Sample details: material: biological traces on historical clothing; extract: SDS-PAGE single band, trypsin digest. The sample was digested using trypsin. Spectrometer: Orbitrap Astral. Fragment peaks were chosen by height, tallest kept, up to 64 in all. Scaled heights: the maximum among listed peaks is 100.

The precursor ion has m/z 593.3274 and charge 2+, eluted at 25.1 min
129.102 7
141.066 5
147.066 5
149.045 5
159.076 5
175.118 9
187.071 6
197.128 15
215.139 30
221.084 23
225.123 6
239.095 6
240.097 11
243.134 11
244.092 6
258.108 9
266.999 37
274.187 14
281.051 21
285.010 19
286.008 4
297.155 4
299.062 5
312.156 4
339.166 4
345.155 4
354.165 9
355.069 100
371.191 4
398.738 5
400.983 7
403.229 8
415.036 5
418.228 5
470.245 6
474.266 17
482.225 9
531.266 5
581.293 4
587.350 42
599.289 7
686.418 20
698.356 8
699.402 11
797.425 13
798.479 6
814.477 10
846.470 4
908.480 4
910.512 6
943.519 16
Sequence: ELEQVLAEVR [50%] / EIEQVLAEVR [50%]
The sequence fits with Ile and with Leu.
Observed mass: 1184.640 Da
Peak annotations (best match): 175.118: y1, 215.139: a2, 225.123: b2-H2O, 243.134: b2, 274.187: y2, 354.165: b3-H2O, 371.191: internal LEQ, 398.738: y7-H2O(2+), 403.229: y3, 474.266: y4, 482.225: b4-H2O, 581.293: b5-H2O, 587.350: y5, 686.418: y6, 814.477: y7, 943.519: y8
Probably co-isolated: GEGVLADTGALVVETGHR (3+, m/z 594.31): 187.071: b2, 244.092: b3, 470.245: y4, 599.289: y5, 698.356: y6, 797.425: y7, 910.512: y8